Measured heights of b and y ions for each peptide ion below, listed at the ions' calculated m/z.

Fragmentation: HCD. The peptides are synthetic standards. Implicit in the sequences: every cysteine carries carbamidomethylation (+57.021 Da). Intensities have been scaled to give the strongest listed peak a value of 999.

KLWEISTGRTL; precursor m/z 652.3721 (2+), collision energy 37
* 233.150;20 y2
* 242.186;90 b2
* 389.251;10 y3
* 428.266;70 b3
* 446.272;50 y4
* 547.320;100 y5
* 557.308;30 b4
* 586.825;10 b10^2+
* 634.352;519 y6
* 670.392;20 b5
* 747.436;519 y7
* 757.424;10 b6
* 858.472;80 b7
* 876.479;549 y8
* 1062.558;999 y9
* 1175.642;380 y10

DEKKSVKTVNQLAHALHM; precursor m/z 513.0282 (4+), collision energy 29
* 150.058;999 y1
* 287.117;200 y2
* 304.652;400 y5^2+
* 408.235;599 b7^2+
* 471.238;400 y4
* 508.293;200 b9^2+
* 517.764;400 y9^2+
* 550.637;200 b15^3+
* 559.647;200 y15^3+
* 567.298;400 y10^2+
* 588.332;599 b16^3+
* 602.345;799 y16^3+
* 608.297;400 y5
* 617.822;799 y11^2+
* 629.344;799 b11^2+
* 634.018;599 b17^3+
* 679.334;400 y6
* 685.886;400 b12^2+
* 881.994;200 b16^2+

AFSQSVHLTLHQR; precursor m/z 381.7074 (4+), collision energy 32
* 175.119;220 y1
* 219.113;90 b2
* 220.622;150 y3^2+
* 277.164;20 y4^2+
* 302.175;50 y7^3+
* 303.178;260 y2
* 327.688;40 y5^2+
* 384.230;90 y6^2+
* 440.236;400 y3
* 452.759;699 y7^2+
* 502.293;80 y8^2+
* 521.235;10 b5
* 545.809;230 y9^2+
* 553.320;290 y4
* 653.355;100 y11^2+
* 654.368;999 y5
* 767.452;719 y6
* 904.511;280 y7
* 1003.580;40 y8
* 1090.612;20 y9

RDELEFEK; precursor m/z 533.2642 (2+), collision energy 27
* 147.113;689 y1
* 272.135;200 b2
* 276.155;240 y2
* 322.156;20 b5^2+
* 395.690;30 b6^2+
* 401.178;90 b3
* 423.224;360 y3
* 460.211;10 b7^2+
* 514.262;140 b4
* 552.266;60 y4
* 643.305;929 b5
* 665.350;60 y5
* 790.373;729 b6
* 794.393;120 y6
* 909.420;30 y7
* 919.416;999 b7

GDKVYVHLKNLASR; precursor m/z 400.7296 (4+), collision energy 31
* 167.098;20 y3^2+
* 173.056;60 b2
* 175.119;170 y1
* 223.640;30 y4^2+
* 262.151;729 y2
* 301.151;60 b3
* 313.523;70 y8^3+
* 333.188;999 y3
* 344.709;50 y6^2+
* 346.545;20 y9^3+
* 385.549;30 b10^3+
* 400.219;360 b4
* 423.243;40 b11^3+
* 433.923;40 y11^3+
* 446.272;340 y4
* 469.780;320 y8^2+
* 476.621;30 y12^3+
* 519.314;110 y9^2+
* 520.798;60 b9^2+
* 560.315;220 y5
* 563.282;200 b5
* 577.819;60 b10^2+
* 600.846;150 y10^2+
* 634.362;40 b11^2+
* 650.380;60 y11^2+
* 662.351;100 b6
* 688.410;160 y6
* 799.410;30 b7
* 801.494;90 y7
* 912.494;20 b8
* 938.553;20 y8

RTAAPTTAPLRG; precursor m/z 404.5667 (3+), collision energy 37
* 221.642;130 y4^2+
* 232.140;40 y2
* 258.156;20 b2
* 329.193;170 b3
* 345.224;130 y3
* 400.230;999 b4
* 442.277;759 y4
* 497.283;20 b5
* 513.314;210 y5
* 528.296;20 y11^2+
* 598.331;50 b6
* 614.362;180 y6
* 699.378;30 b7
* 715.410;50 y7

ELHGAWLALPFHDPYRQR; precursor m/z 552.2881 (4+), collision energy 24
* 360.201;120 y5^2+
* 404.211;30 b7^2+
* 405.872;200 y9^3+
* 439.730;90 b8^2+
* 443.567;30 y10^3+
* 467.246;20 y11^3+
* 486.244;20 y7^2+
* 496.272;40 b9^2+
* 508.251;10 b5
* 559.778;40 y8^2+
* 608.305;999 y9^2+
* 655.339;30 y16^3+
* 664.847;90 y10^2+
* 694.331;40 b6
* 700.365;100 y11^2+
* 719.395;30 y5
* 744.375;30 b13^2+
* 807.415;40 b7
* 878.452;220 b8
* 991.536;40 b9

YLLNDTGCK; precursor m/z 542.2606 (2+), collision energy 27
* 147.113;20 y1
* 277.155;460 b2
* 307.143;20 y2
* 364.165;40 y3
* 390.239;30 b3
* 404.187;60 y7^2+
* 460.729;30 y8^2+
* 465.213;90 y4
* 580.240;90 y5
* 694.282;350 y6
* 807.367;999 y7
* 920.451;130 y8

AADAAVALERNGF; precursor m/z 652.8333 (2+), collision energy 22
* 143.081;90 b2
* 166.086;40 y1
* 223.108;70 y2
* 258.108;310 b3
* 329.146;370 b4
* 337.151;110 y3
* 400.183;759 b5
* 453.246;30 y8^2+
* 484.762;40 b10^2+
* 493.252;230 y4
* 499.251;649 b6
* 524.283;10 y10^2+
* 541.783;50 b11^2+
* 570.288;470 b7
* 581.796;30 y11^2+
* 622.294;430 y5
* 683.372;160 b8
* 735.378;480 y6
* 806.416;999 y7
* 812.415;60 b9
* 905.484;500 y8
* 968.516;110 b10
* 976.521;210 y9
* 1047.558;50 y10
* 1082.559;30 b11
* 1139.580;20 b12
* 1162.585;40 y11

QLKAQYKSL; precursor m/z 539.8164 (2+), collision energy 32
* 132.102;380 y1
* 219.134;999 y2
* 242.150;240 b2
* 347.229;460 y3
* 419.245;230 y7^2+
* 441.282;140 b4
* 474.269;410 b8^2+
* 475.787;100 y8^2+
* 510.292;230 y4
* 569.341;160 b5
* 638.351;160 y5
* 709.388;440 y6
* 732.404;390 b6
* 837.483;839 y7
* 950.567;100 y8